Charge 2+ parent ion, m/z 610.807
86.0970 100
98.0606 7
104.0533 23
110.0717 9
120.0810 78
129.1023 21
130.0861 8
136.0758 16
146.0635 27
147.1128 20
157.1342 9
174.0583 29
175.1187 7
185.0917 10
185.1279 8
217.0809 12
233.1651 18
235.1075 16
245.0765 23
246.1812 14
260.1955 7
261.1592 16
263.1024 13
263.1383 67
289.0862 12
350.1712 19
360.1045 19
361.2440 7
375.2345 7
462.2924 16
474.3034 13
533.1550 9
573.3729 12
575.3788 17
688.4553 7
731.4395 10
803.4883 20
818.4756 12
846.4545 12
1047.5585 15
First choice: (ac)-MDEDILTTLK
Confidence: confident
Mods: acetylation on the N-terminus
Explained intensity: 51%
Bonds covered: 9 of 9
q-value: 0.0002
Source protein: small monomeric GTPase (PSYICH_LOCUS874, A0A9P0G5K8)
Residues: 1-10
Marked peaks:
86.0970 100 immonium L/I
98.0606 7 ?
104.0533 23 immonium M
110.0717 9 ?
120.0810 78 ?
129.1023 21 y1-H2O
130.0861 8 y1-NH3
136.0758 16 ?
146.0635 27 a1
147.1128 20 y1
157.1342 9 ?
174.0583 29 b1
175.1187 7 ?
185.0917 10 ?
185.1279 8 ?
217.0809 12 DE-CO internal
233.1651 18 ?
235.1075 16 ?
245.0765 23 DE internal
246.1812 14 ?
260.1955 7 y2
261.1592 16 ?
263.1024 13 ?
263.1383 67 ?
289.0862 12 b2
350.1712 19 ?
360.1045 19 DED internal
361.2440 7 y3
375.2345 7 ?
462.2924 16 y4
474.3034 13 ?
533.1550 9 b4
573.3729 12 ?
575.3788 17 y5
688.4553 7 y6
731.4395 10 ?
803.4883 20 y7
818.4756 12 ?
846.4545 12 ?
1047.5585 15 y9

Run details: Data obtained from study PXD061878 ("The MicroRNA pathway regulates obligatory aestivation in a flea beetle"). The sample material stems from Psylliodes chrysocephalus. Sample conditions: material: whole body, adult females (pool of 4). The protease used was trypsin. For these measurements the instrument was Q Exactive and fragmentation was done by HCD.